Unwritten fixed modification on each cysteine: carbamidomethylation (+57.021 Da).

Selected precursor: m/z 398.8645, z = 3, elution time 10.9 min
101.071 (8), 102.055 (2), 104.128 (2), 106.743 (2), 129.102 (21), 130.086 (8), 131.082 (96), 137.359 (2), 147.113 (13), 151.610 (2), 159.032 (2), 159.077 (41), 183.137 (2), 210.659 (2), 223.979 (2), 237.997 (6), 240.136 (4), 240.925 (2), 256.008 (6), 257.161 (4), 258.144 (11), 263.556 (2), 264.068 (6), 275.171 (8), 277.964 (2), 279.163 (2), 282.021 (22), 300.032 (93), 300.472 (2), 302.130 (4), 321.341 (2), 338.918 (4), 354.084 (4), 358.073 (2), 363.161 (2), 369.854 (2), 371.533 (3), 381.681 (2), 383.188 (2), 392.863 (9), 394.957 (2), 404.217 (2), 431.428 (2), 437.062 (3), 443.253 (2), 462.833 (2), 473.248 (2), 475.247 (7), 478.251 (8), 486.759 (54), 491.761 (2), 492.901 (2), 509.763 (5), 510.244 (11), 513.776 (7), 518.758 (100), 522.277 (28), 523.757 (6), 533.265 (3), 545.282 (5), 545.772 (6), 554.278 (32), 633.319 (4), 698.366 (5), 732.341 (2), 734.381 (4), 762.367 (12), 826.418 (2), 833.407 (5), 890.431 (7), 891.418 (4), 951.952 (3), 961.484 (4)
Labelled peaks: 147.113 y1 +K, 275.171 y2 +Q, 404.217 y3 +E, 533.265 y4 +E, 475.247 y7 2+ +M(ox)RL, 518.758 y8 2+ +S, 554.278 y9 2+ +A, 369.854 y9 3+, 159.077 b2 +SA, 129.102 y1-H2O, 130.086 y1-NH3, 257.161 y2-H2O, 258.144 y2-NH3, 486.759 y8-CH4SO 2+, 509.763 y8-H2O 2+, 510.244 y8-NH3 2+, 522.277 y9-CH4SO 2+, 545.282 y9-H2O 2+, 545.772 y9-NH3 2+, 131.082 a2, 392.863 p-H2O 3+, 101.071 immonium Q, 102.055 immonium E
Best match: SASM(ox)RLEEQK
Conf.: 0.99
Molecular formula: C47H83N15O19S
Error: +0.5 ppm
Bond coverage: 7 of 9
Organism: Homo sapiens
Order not fixed by the main ion series: M4-L6

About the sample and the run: Organism: Homo sapiens. Proteolysis was carried out with trypsin. Ions fragmented via HCD.